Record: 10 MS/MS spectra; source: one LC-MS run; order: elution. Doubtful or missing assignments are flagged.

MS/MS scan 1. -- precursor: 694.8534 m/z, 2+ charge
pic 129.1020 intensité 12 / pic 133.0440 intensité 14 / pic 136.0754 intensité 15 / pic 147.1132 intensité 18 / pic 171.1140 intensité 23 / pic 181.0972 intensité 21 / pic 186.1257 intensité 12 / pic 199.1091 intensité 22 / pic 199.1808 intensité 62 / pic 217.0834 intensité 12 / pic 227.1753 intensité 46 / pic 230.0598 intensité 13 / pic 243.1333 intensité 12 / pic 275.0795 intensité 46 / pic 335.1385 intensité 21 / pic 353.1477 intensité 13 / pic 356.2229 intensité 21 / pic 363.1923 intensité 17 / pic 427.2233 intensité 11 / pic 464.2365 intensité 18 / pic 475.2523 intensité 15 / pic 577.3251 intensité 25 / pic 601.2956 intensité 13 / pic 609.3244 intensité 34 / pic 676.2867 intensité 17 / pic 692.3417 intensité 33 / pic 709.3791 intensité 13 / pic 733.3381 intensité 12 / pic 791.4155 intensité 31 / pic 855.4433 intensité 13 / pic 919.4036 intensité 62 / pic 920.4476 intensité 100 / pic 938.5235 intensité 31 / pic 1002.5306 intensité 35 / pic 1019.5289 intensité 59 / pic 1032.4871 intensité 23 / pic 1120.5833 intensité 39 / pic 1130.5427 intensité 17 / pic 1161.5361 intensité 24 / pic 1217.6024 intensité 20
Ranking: {"LLEIGEEEAQEK via the M+1 peak": "99%"}
Cleavages seen: 6 of 11
Peak annotations: 199.1808 a2+; 919.4036 y8+; 227.1753 b2+; 1161.5361 y10+; 1032.4871 y9+; 356.2229 b3+; 147.1132 y1+; 475.2523 y4+; 129.1020 y1-H2O+; 733.3381 y6+

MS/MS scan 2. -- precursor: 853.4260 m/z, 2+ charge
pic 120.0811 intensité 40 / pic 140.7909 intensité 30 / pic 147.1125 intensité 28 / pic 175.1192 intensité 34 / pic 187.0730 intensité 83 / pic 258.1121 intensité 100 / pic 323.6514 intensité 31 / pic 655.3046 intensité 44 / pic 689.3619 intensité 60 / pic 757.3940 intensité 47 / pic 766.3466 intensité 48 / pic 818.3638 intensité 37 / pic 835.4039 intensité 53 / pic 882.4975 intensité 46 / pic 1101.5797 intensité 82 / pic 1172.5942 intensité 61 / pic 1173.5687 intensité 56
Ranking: {"DAAFQAGGANIHYLEK via the M+1 peak": "90%"}
Cleavages seen: 6 of 15
Peak annotations: 258.1121 b3+; 187.0730 b2+; 1101.5797 y10+; 1172.5942 y11+; 689.3619 y5+; 120.0811 immonium F; 147.1125 y1+

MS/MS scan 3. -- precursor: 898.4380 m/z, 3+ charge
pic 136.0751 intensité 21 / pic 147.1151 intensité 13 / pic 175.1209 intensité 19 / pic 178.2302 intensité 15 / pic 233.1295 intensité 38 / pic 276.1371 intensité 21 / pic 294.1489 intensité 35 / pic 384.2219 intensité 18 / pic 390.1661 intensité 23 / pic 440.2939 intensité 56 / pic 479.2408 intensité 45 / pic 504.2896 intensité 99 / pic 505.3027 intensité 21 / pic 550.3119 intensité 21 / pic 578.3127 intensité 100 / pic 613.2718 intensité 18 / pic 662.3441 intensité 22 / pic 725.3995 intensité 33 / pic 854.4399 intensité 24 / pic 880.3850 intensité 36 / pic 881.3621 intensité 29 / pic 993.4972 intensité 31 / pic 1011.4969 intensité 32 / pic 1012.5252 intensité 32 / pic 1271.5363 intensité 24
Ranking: {"HGVNAVFQGTPYESNSDVQSAPLM[Oxidation]K via the M+1 peak": "85%"}
Cleavages seen: 7 of 24
Peak annotations: 578.3127 b6+; 504.2896 y4+; 440.2939 y4-CH4SO+; 479.2408 b5+; 294.1489 y2+; 1011.4969 b10+; 993.4972 b10-H2O+; 662.3441 y6+; 550.3119 a6+; 276.1371 internal FQ; 136.0751 immonium Y; 147.1151 y1+

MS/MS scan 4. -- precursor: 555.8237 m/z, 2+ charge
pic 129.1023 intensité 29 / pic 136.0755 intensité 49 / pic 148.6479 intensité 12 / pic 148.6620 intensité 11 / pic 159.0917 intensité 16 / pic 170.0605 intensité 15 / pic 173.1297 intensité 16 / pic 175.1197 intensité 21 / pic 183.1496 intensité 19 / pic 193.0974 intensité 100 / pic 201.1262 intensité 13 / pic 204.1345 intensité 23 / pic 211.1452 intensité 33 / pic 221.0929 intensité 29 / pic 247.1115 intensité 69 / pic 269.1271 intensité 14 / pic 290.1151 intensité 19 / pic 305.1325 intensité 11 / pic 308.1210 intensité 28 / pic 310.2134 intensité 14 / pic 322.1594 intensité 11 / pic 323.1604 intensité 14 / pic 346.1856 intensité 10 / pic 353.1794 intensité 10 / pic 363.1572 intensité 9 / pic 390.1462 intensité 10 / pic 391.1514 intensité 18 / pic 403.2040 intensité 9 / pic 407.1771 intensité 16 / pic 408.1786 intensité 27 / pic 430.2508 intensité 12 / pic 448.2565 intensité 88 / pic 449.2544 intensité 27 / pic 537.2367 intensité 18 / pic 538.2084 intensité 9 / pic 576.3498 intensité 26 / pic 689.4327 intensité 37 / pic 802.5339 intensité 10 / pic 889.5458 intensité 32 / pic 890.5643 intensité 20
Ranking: {"GYSLLKPFGK via the M+1 peak": "99%"}
Cleavages seen: 6 of 9
Peak annotations: 193.0974 a2+; 448.2565 y4+; 136.0755 immonium Y; 689.4327 y6+; 889.5458 y8+; 221.0929 b2+; 129.1023 y1-H2O+; 308.1210 b3+; 576.3498 y5+; 204.1345 y2+; 290.1151 b3-H2O+; 802.5339 y7+; 403.2040 b4-H2O+

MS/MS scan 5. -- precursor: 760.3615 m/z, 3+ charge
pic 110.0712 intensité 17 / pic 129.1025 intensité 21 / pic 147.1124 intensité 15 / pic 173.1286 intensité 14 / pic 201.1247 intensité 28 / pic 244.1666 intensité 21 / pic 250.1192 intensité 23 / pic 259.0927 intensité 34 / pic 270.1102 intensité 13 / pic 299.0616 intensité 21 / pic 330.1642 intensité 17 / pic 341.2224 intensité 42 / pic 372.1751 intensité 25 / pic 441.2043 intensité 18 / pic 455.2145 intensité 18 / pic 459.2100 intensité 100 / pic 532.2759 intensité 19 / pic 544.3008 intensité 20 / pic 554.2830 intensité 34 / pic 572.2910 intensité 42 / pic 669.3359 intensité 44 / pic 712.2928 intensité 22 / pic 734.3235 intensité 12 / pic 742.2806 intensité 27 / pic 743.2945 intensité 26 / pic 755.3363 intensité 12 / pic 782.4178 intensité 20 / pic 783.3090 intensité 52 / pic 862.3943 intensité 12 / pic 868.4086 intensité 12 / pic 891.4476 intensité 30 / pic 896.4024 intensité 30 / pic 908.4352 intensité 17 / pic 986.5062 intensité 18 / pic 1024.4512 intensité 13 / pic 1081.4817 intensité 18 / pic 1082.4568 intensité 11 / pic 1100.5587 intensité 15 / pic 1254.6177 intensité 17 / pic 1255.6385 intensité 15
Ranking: {"AWDHSDALQGPNGFLHEQGAK via the M+1 peak": "98%"}
Cleavages seen: 10 of 20
Peak annotations: 783.3090 b7+; 669.3359 y6+; 896.4024 b8+; 201.1247 y2-NH3+; 129.1025 y1-H2O+; 782.4178 y7+; 532.2759 y5+; 986.5062 y9+; 1081.4817 b10+; 110.0712 immonium H; 1254.6177 y12+; 1100.5587 y10+; 147.1124 y1+; 1024.4512 b9+

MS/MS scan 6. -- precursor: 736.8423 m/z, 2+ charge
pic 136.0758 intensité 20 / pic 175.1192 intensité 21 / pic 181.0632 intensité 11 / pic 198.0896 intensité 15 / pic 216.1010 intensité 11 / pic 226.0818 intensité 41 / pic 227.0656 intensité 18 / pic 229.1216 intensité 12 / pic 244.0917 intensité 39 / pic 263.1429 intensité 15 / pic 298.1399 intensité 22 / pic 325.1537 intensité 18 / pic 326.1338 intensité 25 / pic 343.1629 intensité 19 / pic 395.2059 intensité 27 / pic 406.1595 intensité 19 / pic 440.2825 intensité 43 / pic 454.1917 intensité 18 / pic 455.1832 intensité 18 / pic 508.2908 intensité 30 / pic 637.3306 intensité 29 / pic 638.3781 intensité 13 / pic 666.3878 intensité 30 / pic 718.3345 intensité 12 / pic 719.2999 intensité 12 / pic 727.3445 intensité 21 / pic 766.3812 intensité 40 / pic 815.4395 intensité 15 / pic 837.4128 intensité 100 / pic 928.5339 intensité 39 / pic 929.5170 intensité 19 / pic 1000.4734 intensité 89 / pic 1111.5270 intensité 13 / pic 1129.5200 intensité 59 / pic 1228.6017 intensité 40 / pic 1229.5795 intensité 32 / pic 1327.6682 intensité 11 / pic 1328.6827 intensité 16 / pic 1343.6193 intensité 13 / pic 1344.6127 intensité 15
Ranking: {"QDVEYAEELGYR via the M+1 peak": "99%"}
Cleavages seen: 10 of 11
Peak annotations: 837.4128 y7+; 1000.4734 y8+; 1129.5200 y9+; 226.0818 b2-H2O+; 1228.6017 y10+; 766.3812 y6+; 244.0917 b2+; 508.2908 y4+; 637.3306 y5+; 395.2059 y3+; 326.1338 b3-NH3+; 175.1192 y1+; 727.3445 p-H2O++; 136.0758 immonium Y; 343.1629 b3+; 454.1917 b4-H2O+; 227.0656 b2-NH3+; 455.1832 b4-NH3+; 325.1537 b3-H2O+; 1344.6127 y11+ isotope; 1343.6193 y11+; 229.1216 internal VE; 216.1010 a2+

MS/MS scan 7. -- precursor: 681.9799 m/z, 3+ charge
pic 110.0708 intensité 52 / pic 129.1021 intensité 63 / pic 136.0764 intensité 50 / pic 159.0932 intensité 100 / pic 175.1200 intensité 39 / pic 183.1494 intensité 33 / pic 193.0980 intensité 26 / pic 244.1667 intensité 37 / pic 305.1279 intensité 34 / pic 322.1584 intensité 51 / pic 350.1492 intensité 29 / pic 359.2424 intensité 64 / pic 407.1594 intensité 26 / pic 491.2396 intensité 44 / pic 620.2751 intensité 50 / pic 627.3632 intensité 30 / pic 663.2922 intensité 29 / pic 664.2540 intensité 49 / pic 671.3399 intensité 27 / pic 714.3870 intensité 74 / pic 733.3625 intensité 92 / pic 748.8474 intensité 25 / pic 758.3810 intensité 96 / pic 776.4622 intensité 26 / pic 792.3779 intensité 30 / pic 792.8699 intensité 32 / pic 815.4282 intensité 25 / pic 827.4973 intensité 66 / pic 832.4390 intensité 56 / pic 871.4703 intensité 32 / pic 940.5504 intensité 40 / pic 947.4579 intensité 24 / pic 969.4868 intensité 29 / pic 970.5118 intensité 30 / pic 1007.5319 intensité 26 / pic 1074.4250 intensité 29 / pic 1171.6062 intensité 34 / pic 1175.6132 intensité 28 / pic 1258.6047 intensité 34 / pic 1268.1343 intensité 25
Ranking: {"SDAWSTHSMAHVLEMQGR via the M+1 peak": "99%"}
Cleavages seen: 9 of 17
Peak annotations: 159.0932 immonium W; 733.3625 y6+; 832.4390 y7+; 110.0708 immonium H; 620.2751 y5+; 491.2396 y4+; 175.1200 y1+; 1258.6047 y11+; 792.3779 y14++; 1074.4250 b10+; 969.4868 y8+; 748.8474 y13++

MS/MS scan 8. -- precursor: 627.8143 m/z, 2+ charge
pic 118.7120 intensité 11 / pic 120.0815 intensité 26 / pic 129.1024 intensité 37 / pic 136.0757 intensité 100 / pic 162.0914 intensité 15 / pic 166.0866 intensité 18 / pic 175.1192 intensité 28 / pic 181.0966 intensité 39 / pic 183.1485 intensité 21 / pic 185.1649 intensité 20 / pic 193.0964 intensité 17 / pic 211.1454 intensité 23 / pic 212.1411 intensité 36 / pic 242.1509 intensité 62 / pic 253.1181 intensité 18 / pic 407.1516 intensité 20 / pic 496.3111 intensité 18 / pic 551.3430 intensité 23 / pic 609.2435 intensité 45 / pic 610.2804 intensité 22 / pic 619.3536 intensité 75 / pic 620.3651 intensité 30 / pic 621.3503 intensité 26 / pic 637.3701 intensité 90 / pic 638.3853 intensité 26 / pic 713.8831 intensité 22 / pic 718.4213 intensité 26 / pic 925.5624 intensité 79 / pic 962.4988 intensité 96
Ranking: {"YQDEVPLFSR via the M+1 peak": "99%"}
Cleavages seen: 5 of 9
Peak annotations: 136.0757 immonium Y; 962.4988 y8+; 619.3536 y5+; 175.1192 y1+; 120.0815 immonium F; 718.4213 y6+; 407.1516 b3+

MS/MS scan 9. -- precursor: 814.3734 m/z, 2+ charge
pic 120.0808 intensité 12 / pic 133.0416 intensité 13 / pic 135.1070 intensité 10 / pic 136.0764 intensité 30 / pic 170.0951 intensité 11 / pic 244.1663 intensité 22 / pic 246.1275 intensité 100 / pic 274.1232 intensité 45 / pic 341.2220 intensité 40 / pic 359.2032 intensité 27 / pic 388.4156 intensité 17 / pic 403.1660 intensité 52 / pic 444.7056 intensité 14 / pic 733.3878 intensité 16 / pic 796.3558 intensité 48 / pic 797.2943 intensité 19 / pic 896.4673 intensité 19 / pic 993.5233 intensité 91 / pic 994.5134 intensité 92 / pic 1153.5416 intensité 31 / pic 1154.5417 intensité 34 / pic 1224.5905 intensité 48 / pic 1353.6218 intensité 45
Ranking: {"C[Carbamidomethyl]LEAC[Carbamidomethyl]PYFLNPSR via the M+1 peak": "99%"}
Cleavages seen: 7 of 12
Peak annotations: 246.1275 a2+; 993.5233 y8+; 403.1660 b3+; 1224.5905 y10+; 1353.6218 y11+; 274.1232 b2+; 1154.5417 y9+ isotope; 1153.5416 y9+; 136.0764 immonium Y; 359.2032 y3+; 896.4673 y7+; 733.3878 y6+; 133.0416 a1+; 120.0808 immonium F

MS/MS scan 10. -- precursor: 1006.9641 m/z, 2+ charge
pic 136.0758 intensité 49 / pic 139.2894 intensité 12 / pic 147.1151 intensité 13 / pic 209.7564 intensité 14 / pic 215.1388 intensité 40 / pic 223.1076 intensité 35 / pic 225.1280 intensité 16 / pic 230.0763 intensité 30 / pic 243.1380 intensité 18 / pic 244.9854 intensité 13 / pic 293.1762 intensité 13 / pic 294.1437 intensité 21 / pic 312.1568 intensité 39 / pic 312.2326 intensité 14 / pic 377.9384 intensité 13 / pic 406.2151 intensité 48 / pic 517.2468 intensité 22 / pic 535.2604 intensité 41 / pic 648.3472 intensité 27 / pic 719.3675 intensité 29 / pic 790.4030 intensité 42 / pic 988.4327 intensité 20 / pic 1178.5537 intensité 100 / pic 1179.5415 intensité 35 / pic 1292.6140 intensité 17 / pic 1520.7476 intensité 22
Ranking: {"ELSYN[Deamidated]NIGDTDAALEC[Carbamidomethyl]VK": "50%", "ELSYNN[Deamidated]IGDTDAALEC[Carbamidomethyl]VK": "40%"}
Peak annotations for the leading candidate: 1178.5537 y11+; 136.0758 immonium Y; 406.2151 y3+; 790.4030 y7+; 535.2604 y4+; 215.1388 a2+; 312.1568 b3-H2O+; 719.3675 y6+; 648.3472 y5+; 517.2468 y4-H2O+; 243.1380 b2+; 225.1280 b2-H2O+; 147.1151 y1+

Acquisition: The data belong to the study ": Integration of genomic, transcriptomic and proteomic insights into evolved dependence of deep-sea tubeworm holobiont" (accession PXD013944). Metaproteomic profiling of the symbiont-bearing trophosome of a methane-seep tubeworm, integrated with symbiont genome and holobiont transcriptome data, to study host-symbiont interdependence. Trophosome tissue from three individuals served as replicates; there are no experimental treatment groups. Trophosome proteins extracted, separated by SDS-PAGE, in-gel trypsin digested; LC-MS/MS on LTQ Orbitrap; Mascot search against host and symbiont databases, emPAI quantitation. Sample details: organism: Paraescarpia echinospica with endosymbiont; material: trophosome; setting: deep-sea cold seep. Proteins were cut into peptides with trypsin. Run on LTQ Orbitrap.